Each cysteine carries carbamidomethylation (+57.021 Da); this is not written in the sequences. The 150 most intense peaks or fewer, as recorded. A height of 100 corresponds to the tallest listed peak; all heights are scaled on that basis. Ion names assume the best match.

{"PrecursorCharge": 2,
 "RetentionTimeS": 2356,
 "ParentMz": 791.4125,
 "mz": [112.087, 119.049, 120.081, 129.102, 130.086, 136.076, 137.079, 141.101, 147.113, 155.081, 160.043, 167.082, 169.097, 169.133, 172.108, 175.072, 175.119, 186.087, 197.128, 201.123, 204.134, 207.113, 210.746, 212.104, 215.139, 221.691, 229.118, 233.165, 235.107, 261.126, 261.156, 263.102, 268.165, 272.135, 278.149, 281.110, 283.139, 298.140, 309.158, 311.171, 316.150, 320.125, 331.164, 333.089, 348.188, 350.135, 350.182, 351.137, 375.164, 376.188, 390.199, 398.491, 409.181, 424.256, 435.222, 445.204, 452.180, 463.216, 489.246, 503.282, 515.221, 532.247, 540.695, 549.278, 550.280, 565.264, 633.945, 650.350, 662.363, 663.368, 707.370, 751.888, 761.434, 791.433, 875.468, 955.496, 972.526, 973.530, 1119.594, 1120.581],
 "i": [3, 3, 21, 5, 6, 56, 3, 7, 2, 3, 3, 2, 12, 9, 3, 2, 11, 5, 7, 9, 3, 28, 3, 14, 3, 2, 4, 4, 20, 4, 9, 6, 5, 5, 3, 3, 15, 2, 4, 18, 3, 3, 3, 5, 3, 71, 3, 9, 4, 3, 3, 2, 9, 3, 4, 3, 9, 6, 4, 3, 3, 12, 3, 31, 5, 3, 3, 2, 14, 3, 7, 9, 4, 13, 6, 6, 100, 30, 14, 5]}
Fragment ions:
972.526  y8
350.135  b3
136.076  Imm-Y
549.278  y4
973.530  y8 13C
207.113  a2
120.081  Imm-F
235.107  b2
311.171  int. PNV
662.363  y5
212.104  int. PN
1119.594  y9
532.247  y4-NH3
175.119  y1
351.137  b3 13C
201.123  int. DL-CO
463.216  b4
875.468  y7
955.496  y8-NH3
263.102  int. FD
550.280  y4 13C
272.135  y2-NH3
435.222  a4
229.118  int. DL
761.434  y6
375.164  int. PYN
376.188  int. FDL
137.079  Imm-Y 13C
424.256  int. PNVL
663.368  y5 13C
112.087  Imm-R-NH3
445.204  b4-H2O
Proposed sequence: SFDLFPNVLPYNR
Confidence: 90%
PTMs: none
Elemental formula: C75H108N18O20
Mass error: +7.4 ppm
Explained intensity: 70%
Bonds covered: 9 of 12

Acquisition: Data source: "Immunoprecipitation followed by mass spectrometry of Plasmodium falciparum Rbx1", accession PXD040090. Species: Plasmodium falciparum 3D7. Sample details: treatment: Myc-Trap immunoprecipitation; extract: anti-Myc immunoprecipitate eluate. The proteins had been digested by trypsin. Which instrument and fragmentation? Q Exactive HF and HCD.